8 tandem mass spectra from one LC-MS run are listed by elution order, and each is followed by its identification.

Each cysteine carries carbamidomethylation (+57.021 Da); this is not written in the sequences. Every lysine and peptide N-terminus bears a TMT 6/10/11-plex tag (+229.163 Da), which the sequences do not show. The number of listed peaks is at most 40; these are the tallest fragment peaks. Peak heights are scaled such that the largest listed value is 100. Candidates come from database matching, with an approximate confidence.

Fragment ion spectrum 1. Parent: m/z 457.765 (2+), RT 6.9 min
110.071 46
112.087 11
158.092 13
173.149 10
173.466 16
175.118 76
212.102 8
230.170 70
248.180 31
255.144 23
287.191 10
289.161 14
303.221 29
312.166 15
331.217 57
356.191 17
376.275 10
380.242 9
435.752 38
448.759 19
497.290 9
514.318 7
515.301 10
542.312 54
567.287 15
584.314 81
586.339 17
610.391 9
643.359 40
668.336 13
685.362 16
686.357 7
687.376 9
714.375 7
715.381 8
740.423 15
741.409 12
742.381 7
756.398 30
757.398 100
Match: TPSAGPR, 98%
PTMs: only the fixed ones
Monoisotopic mass: 913.5184 Da
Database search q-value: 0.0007
Fragment assignments: imm R-NH3 112.087; y1-NH3 158.092; y1 175.118; whole tag 230.170; y2-NH3 255.144; a1 303.221; y3-NH3 312.166; b1 331.217; precursor-H2O^2 448.759; b3-H2O 497.290; b3 515.301; y6-NH3 567.287; y6 584.314; b4 586.339; b5 643.359

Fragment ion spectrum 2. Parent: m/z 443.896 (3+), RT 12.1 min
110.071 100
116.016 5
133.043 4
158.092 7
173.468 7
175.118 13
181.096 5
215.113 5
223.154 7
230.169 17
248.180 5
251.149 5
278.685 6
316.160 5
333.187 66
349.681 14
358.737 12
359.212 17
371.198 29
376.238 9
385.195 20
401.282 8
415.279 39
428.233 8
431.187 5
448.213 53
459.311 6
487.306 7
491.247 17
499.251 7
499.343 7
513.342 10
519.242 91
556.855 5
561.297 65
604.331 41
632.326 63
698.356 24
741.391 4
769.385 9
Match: ECIHIDTGR, 99%
PTMs: only the fixed ones
Monoisotopic mass: 1328.6710 Da
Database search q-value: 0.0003
Fragment assignments: imm H 110.071; imm C(cam) 133.043; y1-NH3 158.092; y1 175.118; y2-NH3 215.113; IH-CO internal 223.154; whole tag 230.169; IH internal 251.149; y3-NH3 316.160; y3 333.187; y6^2 349.681; b1 359.212; b4^2 385.195; y4-NH3 431.187; y4 448.213; a2 491.247; b6^2 499.251; b2 519.242; y5 561.297; a3 604.331; b3 632.326; y6 698.356; a4 741.391; b4 769.385

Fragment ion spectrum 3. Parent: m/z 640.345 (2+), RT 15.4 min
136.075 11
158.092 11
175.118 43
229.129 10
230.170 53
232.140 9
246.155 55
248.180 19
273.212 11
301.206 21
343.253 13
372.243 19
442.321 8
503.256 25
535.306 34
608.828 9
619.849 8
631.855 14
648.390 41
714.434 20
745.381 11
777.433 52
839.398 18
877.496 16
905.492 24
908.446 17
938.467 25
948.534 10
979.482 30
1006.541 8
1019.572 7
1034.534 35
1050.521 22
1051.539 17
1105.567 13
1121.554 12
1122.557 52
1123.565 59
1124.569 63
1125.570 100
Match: AAYLEQEAR, 99%
PTMs: only the fixed ones
Monoisotopic mass: 1278.6771 Da
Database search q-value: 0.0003
Fragment assignments: imm Y 136.075; y1-NH3 158.092; y1 175.118; y2-NH3 229.129; whole tag 230.170; y2 246.155; a1 273.212; b1 301.206; b2 372.243; y4 503.256; b3 535.306; b4 648.390; y6 745.381; b5 777.433; a6 877.496; b6 905.492; y7 908.446; y8 979.482; a7 1006.541; b7 1034.534; b8 1105.567

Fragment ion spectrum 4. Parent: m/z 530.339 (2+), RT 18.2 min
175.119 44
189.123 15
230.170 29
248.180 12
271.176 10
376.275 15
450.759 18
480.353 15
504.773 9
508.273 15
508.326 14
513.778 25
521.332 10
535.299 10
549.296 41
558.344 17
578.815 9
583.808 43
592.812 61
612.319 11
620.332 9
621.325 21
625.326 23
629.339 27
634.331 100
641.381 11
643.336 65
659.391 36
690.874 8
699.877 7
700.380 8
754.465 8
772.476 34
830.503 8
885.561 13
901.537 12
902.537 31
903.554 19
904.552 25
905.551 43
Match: GTAVTLLR, 98%
PTMs: only the fixed ones
Monoisotopic mass: 1058.6651 Da
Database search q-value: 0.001
Fragment assignments: y1 175.119; whole tag 230.170; y2-NH3 271.176; precursor-H2O^2 521.332; b4 558.344; b5-H2O 641.381; b5 659.391; b6-H2O 754.465; b6 772.476; b7 885.561

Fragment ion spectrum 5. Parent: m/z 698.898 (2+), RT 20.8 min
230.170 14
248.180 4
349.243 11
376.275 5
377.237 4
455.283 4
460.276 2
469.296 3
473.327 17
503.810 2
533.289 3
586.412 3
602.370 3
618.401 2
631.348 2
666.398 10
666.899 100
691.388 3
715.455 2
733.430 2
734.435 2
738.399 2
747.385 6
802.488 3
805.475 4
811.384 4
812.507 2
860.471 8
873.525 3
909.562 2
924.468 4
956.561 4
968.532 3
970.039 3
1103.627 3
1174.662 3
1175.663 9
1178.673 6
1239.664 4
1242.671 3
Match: FM[Oxidation]ASELPK, 99%
PTMs: oxidation on M2
Monoisotopic mass: 1395.7838 Da
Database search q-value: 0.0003
Fragment assignments: whole tag 230.170; a1 349.243; y1 376.275; b1 377.237; b2-CH4SO 460.276; y2 473.327; y3 586.412; precursor-CH4SO^2 666.899; y4 715.455; b5-CH4SO 747.385; y5 802.488; b5 811.384; b6-CH4SO 860.471; y6 873.525; b6 924.468; y7-CH4SO 956.561

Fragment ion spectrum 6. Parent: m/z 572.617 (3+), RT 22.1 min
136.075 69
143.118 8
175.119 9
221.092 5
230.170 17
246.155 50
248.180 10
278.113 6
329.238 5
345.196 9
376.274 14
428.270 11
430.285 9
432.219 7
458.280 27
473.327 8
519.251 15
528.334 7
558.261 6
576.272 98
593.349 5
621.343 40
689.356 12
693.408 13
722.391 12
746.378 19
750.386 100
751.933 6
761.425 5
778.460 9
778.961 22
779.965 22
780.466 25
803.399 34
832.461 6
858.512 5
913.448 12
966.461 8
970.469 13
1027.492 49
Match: DLYEYGGLGSADAR, 99%
PTMs: only the fixed ones
Monoisotopic mass: 1714.8365 Da
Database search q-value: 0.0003
Fragment assignments: imm Y 136.075; y1 175.119; YG internal 221.092; whole tag 230.170; y2 246.155; YGG internal 278.113; b1 345.196; a2 430.285; y4 432.219; b2 458.280; y5 519.251; y6-H2O 558.261; y6 576.272; a3 593.349; b3 621.343; y7 689.356; a4 722.391; y8 746.378; b4 750.386; y9 803.399; b5 913.448; y10 966.461; b6 970.469; b7 1027.492

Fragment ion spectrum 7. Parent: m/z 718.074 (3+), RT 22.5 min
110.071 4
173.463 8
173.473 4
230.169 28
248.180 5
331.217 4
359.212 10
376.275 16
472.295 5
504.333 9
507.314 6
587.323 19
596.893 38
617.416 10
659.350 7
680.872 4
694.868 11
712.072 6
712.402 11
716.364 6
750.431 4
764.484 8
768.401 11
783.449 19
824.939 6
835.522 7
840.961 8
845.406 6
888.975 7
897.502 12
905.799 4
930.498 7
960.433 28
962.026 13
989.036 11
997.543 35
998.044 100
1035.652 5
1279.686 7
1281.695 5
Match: ELDEEDKAFLQK, 99%
PTMs: only the fixed ones
Monoisotopic mass: 2151.2032 Da
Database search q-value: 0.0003
Fragment assignments: whole tag 230.169; a1 331.217; b1 359.212; y1 376.275; b2 472.295; y2 504.333; b3 587.323; y6^2 596.893; y3 617.416; b7^2 659.350; b8^2 694.868; precursor-H2O^3 712.072; precursor-NH3^3 712.402; b4 716.364; y4 764.484; b9^2 768.401; y9^2 783.449; b10^2 824.939; y5 835.522; y10^2 840.961; b5 845.406; b11^2 888.975; y11^2 897.502; b6 960.433

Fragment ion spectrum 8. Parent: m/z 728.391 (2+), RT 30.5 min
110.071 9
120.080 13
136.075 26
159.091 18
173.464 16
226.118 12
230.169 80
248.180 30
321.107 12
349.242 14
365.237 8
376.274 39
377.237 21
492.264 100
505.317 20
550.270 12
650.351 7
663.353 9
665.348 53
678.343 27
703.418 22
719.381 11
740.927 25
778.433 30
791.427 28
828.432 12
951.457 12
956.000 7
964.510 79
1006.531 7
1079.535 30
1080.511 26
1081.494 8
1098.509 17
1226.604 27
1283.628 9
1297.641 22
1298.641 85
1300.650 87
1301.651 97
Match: FDWLCEK, 90%
PTMs: only the fixed ones
Monoisotopic mass: 1454.7634 Da
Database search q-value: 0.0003
Fragment assignments: imm F 120.080; imm W 159.091; whole tag 230.169; a1 349.242; y1 376.274; b1 377.237; b2 492.264; y2 505.317; a3 650.351; y3 665.348; b3 678.343; precursor-H2O^2 719.381; y4 778.433; b4 791.427; b5 951.457; y5 964.510; y6 1079.535

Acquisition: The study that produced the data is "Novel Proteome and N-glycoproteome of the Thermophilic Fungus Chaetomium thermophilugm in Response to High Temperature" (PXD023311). Biological source: Thermochaetoides thermophila. Recorded for this sample: strain: CGMCC 3.17990; material: mycelium; medium: CCM medium; time: 3 days growth; temperature: 30, 50 and 55 °C mixed in one TMT set; fraction: 8. Enzyme: trypsin. Data were collected with HCD fragmentation on Q Exactive Plus.